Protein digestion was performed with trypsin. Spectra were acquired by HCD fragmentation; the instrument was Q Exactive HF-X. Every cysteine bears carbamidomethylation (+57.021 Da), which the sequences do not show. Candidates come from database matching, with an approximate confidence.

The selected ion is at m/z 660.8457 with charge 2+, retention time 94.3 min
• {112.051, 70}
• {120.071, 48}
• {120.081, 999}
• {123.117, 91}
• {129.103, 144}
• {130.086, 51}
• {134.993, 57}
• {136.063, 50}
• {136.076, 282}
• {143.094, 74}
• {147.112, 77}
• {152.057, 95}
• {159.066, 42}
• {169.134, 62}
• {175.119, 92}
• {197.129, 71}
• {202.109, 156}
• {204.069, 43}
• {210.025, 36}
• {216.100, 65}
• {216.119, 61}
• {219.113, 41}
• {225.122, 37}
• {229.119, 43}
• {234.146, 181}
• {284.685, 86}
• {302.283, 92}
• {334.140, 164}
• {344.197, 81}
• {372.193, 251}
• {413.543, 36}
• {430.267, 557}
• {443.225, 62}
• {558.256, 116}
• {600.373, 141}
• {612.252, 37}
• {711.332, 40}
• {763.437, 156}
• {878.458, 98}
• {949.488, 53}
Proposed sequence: [Gln->pyro-Glu]-QLFADYGLPVSK (confidence 0.99)
Molecular formula: C63H93N13O18; Monoisotopic mass: 1319.6762 Da; Mass error: +0.5 ppm; Precursor neutral mass: 1319.677 Da; Order not shown by the fragments: Q1-L2, G7-L8, P9-V10
Ion assignments: imm(F) (120.081); y1-H2O (129.103); y1-NH3 (130.086); imm(Y) (136.076); y1 (147.112); a2 (197.129); int FA (219.113); b2 (225.122); y2 (234.146); int FAD (334.140); a3 (344.197); b3 (372.193); y4 (430.267); b4 (443.225); b5 (558.256); y6 (600.373); y7 (763.437); y8 (878.458); y9 (949.488)